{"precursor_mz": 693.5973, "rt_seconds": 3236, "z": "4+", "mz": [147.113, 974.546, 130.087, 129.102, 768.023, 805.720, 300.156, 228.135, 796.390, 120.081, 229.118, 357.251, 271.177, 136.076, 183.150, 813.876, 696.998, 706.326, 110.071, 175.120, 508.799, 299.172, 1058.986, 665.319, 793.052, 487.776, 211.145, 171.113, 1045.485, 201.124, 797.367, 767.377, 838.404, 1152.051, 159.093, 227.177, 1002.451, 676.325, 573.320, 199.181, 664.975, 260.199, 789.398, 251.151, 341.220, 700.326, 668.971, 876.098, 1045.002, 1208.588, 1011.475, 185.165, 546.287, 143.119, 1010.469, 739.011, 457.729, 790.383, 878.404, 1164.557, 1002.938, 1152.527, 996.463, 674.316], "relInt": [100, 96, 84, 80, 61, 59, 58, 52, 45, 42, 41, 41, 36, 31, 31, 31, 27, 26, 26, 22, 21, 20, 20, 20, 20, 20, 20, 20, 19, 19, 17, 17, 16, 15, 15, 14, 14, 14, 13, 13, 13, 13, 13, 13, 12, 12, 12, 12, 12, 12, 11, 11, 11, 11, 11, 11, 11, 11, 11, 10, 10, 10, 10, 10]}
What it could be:
- IGGAPPPSGGLPGTLNSDEARDFGLPLK and a calcium ion in place of two protons (+37.947 Da), position not fixed by the fragments, weak, 40%
Neutral mass: 2770.360 Da
Explained peaks: 147.113 is y1, 260.199 is y2, 357.251 is y3, 508.799 is y9++, 573.320 is y10++, 171.113 is b2, 228.135 is b3, 299.172 is b4, 129.102 is y1-H2O, 130.087 is y1-NH3, 143.119 is a2, 271.177 is a4, 120.081 is immonium F

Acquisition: The proteins were cleaved with trypsin. Fragmentation used: HCD.